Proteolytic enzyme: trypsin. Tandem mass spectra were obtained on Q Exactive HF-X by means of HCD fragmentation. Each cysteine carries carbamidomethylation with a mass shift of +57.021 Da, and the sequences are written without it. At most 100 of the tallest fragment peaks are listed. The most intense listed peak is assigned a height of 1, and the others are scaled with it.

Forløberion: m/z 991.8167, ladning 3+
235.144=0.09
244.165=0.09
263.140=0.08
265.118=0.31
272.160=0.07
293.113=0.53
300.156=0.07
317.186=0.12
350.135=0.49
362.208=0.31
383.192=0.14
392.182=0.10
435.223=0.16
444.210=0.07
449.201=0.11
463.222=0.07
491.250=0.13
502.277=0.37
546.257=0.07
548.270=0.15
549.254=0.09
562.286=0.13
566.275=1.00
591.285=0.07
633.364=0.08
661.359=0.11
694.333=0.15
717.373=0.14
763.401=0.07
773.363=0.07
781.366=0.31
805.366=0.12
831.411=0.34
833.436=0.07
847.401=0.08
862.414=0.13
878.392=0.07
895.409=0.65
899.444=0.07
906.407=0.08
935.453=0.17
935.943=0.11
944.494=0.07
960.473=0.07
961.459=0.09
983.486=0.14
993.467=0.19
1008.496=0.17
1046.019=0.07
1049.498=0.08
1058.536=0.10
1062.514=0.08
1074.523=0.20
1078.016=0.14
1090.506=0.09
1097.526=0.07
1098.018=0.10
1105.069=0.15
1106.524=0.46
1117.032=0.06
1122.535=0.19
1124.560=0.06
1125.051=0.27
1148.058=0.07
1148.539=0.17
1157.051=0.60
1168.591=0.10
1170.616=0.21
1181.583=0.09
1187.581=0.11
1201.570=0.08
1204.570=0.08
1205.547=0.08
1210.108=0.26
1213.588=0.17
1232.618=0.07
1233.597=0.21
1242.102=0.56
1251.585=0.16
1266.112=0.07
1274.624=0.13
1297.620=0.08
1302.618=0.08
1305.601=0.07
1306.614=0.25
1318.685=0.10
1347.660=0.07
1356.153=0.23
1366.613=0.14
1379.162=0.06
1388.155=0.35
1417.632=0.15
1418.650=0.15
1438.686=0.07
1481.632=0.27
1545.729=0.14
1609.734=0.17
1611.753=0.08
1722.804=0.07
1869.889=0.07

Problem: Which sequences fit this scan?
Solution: VVYEGLTGGLDFLKDDENINSQPFM[+15.9949]R
Match probability: 0.99
Close rivals: n/a

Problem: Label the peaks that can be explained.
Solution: 235.144 -> int VY-28, 263.140 -> int VY, 265.118 -> int YE-28, 272.160 -> int GLT, 293.113 -> int YE, 300.156 -> int EGL, 350.135 -> int YEG, 362.208 -> b3, 392.182 -> int VYE, 449.201 -> int VYEG, 463.222 -> int YEGL, 491.250 -> b4, 502.277 -> y4-64, 548.270 -> b5, 549.254 -> y4-17, 566.275 -> y4, 633.364 -> a6, 661.359 -> b6, 694.333 -> y5, 717.373 -> y6-64, 773.363 -> y13-64^2, 781.366 -> y6, 805.366 -> y13^2, 831.411 -> y7-64, 878.392 -> y7-17, 895.409 -> y7, 935.453 -> y15^2, 944.494 -> y8-64, 983.486 -> b18^2, 1008.496 -> y8, 1046.019 -> y18-64^2, 1049.498 -> y17^2, 1058.536 -> y9-64, 1074.523 -> y19-64^2, 1078.016 -> y18^2, 1097.526 -> y19-18^2, 1098.018 -> y19-17^2, 1106.524 -> y19^2, 1122.535 -> y9, 1125.051 -> y20-64^2, 1148.058 -> y20-18^2, 1148.539 -> y20-17^2, 1157.051 -> y20^2, 1181.583 -> y21-64^2, 1187.581 -> y10-64, 1204.570 -> b22^2, 1213.588 -> y21^2, 1233.597 -> b12-18, 1242.102 -> y22^2, 1251.585 -> y10, 1274.624 -> y23-64^2, 1297.620 -> y23-18^2, 1306.614 -> y23^2, 1356.153 -> y24-64^2, 1366.613 -> y11, 1379.162 -> y24-18^2, 1388.155 -> y24^2, 1417.632 -> y12-64, 1481.632 -> y12, 1545.729 -> y13-64, 1609.734 -> y13, 1722.804 -> y14, 1869.889 -> y15

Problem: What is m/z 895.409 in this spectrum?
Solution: You are looking at y7 at m/z 895.409, which corresponds to the last 7 residues (NSQPFMR), charge 1+.

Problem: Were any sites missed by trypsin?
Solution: 1 left uncut: after K14.

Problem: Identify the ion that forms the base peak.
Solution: The annotation at m/z 566.275 is y4, which stands for the last 4 residues (PFMR), charge 1+.

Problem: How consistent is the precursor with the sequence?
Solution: The theoretical value, m/z 991.8148, yields a relative error of +1.9 ppm.